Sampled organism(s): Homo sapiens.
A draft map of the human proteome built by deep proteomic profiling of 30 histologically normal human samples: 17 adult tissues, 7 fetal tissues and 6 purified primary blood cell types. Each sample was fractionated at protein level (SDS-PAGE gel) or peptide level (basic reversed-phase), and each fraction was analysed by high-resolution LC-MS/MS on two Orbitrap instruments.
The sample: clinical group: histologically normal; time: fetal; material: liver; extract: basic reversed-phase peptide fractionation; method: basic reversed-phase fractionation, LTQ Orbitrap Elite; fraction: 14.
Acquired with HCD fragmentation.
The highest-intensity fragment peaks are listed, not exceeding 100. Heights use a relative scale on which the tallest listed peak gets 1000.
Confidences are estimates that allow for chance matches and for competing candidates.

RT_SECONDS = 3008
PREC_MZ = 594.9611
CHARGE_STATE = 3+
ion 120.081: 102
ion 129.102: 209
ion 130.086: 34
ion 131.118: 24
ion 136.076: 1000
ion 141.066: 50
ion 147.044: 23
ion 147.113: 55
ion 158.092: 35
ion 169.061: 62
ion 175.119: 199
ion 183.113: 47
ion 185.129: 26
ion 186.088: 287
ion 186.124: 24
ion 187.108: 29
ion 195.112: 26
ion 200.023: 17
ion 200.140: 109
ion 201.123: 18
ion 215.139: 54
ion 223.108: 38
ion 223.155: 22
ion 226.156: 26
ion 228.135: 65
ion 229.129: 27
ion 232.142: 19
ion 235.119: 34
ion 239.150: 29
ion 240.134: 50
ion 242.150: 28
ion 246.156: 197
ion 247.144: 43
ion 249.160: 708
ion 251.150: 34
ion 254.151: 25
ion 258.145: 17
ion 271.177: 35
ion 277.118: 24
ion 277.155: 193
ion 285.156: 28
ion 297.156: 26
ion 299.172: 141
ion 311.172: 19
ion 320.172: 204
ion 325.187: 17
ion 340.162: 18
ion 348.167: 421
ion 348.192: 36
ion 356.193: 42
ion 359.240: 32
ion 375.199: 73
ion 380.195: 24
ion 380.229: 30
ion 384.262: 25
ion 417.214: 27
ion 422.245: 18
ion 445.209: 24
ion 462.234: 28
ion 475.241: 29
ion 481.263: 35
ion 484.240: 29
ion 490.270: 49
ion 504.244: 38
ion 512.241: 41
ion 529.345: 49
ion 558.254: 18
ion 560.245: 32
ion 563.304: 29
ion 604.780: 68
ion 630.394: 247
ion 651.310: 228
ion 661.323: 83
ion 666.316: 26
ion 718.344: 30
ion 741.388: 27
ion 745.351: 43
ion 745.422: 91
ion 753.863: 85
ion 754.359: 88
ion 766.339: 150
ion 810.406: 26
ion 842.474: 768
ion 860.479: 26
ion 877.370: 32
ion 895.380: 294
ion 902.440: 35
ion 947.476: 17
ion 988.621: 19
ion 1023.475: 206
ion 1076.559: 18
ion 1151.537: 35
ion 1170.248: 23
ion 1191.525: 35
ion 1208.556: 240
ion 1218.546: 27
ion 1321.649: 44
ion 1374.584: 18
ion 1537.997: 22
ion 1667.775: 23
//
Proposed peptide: YLANIGQKEDFEEAR
Conf.: almost certain, 99%
Elemental formula: C78H119N21O27; Matched intensity: 60%; Protein's organism: Homo sapiens
Fragment assignments:
  136.076 Imm-Y
  249.160 a2
  895.380 y7
  186.088 AN internal
  1208.556 y10
  651.310 y5
  1023.475 y8
  175.119 y1
  246.156 y2
  277.155 b2
  766.339 y6
  299.172 LAN internal
  200.140 NI-CO internal
  120.081 Imm-F
  754.359 y13++ isotope
  753.863 y13++
  661.323 y11++
  375.199 y3
  604.780 y10++
  228.135 NI internal
  240.134 KE-H2O internal
  1321.649 y11
  745.351 y13-NH3++
  356.193 ANIG internal
  512.241 y8++
  504.244 y4
  348.192 b3
  158.092 y1-NH3
  1151.537 y9
  1191.525 y10-NH3
  877.370 y7-H2O
  718.344 y12++
  285.156 NIG internal
  462.234 b4
  229.129 y2-NH3
  185.129 LA internal
  810.406 y14++
  445.209 b4-NH3
  277.118 FE internal
  258.145 KE internal